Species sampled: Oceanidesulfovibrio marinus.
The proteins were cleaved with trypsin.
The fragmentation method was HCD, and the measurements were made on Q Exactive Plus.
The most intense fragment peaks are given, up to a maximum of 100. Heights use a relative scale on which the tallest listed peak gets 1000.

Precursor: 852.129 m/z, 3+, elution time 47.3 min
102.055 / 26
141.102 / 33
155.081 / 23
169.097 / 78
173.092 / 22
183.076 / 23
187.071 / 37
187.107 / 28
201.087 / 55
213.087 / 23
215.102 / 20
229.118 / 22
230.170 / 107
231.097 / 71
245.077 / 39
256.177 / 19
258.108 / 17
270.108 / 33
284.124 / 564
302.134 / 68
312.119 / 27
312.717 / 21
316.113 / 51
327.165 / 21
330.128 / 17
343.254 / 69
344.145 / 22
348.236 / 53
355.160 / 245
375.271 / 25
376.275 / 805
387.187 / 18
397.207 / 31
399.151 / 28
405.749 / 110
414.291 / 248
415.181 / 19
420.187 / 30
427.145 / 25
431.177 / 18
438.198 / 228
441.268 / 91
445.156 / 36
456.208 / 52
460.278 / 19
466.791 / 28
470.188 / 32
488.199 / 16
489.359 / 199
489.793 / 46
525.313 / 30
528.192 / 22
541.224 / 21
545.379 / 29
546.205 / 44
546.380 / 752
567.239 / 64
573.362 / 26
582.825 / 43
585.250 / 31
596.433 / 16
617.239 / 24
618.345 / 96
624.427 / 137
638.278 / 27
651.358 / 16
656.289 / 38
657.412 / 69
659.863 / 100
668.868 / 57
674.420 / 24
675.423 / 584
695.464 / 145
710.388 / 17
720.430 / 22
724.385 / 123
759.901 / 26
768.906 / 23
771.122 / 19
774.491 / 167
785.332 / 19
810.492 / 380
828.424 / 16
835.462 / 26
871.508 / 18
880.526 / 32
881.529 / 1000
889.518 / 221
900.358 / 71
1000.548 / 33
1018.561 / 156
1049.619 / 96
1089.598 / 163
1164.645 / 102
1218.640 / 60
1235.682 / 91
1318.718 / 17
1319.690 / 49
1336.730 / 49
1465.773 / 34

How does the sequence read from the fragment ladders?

For precursor m/z 852.129 and charge 3+: neutral mass 2553.365 Da.

y ladder as read from the C-terminus, with water plus a proton (19.018) as the base:
y1 376.275: +357.257 = K(+229.16)
y2 489.359: +113.084 = L/I
y3 546.380: +57.021 = G
y4 675.423: +129.043 = E
y5 774.491: +99.068 = V
y6 889.518: +115.027 = D
y7 1018.561: +129.043 = E
y8 1089.598: +71.037 = A
y9 1218.640: +129.042 = E
y10 1319.690: +101.050 = T
MH+ exceeds the last y ion by 1234.68, corresponding to a gap, left open

b ladder, starting at 1.007 for a proton, read from the N-terminus:
b1 343.254: +342.247 = L/I with the terminal +229.16
b2 414.291: +71.037 = A
b4 624.427: +210.136 = a gap, perhaps L/I + P
b5 695.464: +71.037 = A
b6 810.492: +115.028 = D
b7 881.529: +71.037 = A
b9 1049.619: +168.090 = a gap, perhaps A + P
b10 1164.645: +115.026 = D
b11 1235.682: +71.037 = A
b12 1336.730: +101.048 = T
b13 1465.773: +129.043 = E

So far the sequence reads (tmt)-LA[210.136]ADA[168.090]DATEAEDVEGLK(tmt), with masses in place of the unread parts. L = Leu or Ile.

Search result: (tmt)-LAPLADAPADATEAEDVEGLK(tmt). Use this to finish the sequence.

The gap of 210.136 is PL, calculated 210.137.
The gap of 168.090 is PA, calculated 168.090.
Total: 2553.358 Da calculated, 2553.365 Da from the precursor.

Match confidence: near certain, 99%
Interpreted peaks: 881.53 = b7; 376.28 = y1; 546.38 = y3; 675.42 = y4; 284.12 = internal DAP; 810.49 = b6; 414.29 = b2; 355.16 = internal ADAP; 889.52 = y6; 489.36 = y2; 774.49 = y5; 1089.60 = y8; 1018.56 = y7; 695.46 = b5; 624.43 = b4; 230.17 = whole tag; 1164.65 = b10; 1049.62 = b9; 1235.68 = b11; 169.10 = internal AP; 231.10 = internal TE; 657.41 = y4-H2O; 343.25 = b1; 302.13 = internal ATE; 1218.64 = y9; 201.09 = internal EA; 456.21 = internal PADAT; 316.11 = internal AED; 1319.69 = y10; 1336.73 = b12; 245.08 = internal ED; 187.07 = internal AD; 445.16 = internal EAED; 1465.77 = b13; 141.10 = internal AP-CO; 1000.55 = y7-H2O; 397.21 = internal PLAD; 585.25 = internal PADATE; 187.11 = internal DV-CO; 312.12 = internal EAE-H2O; 102.06 = imm E; 213.09 = internal TE-H2O; 183.08 = internal EA-H2O; 155.08 = internal AT-H2O; 229.12 = internal VE; 344.15 = internal EDV; 173.09 = internal AT; 215.10 = internal DV; 415.18 = internal AEDV; 431.18 = internal TEAE; 871.51 = y6-H2O; 330.13 = internal EAE; 1318.72 = b12-H2O; 258.11 = internal ADA; 596.43 = a4; 828.42 = y14-H2O(2+)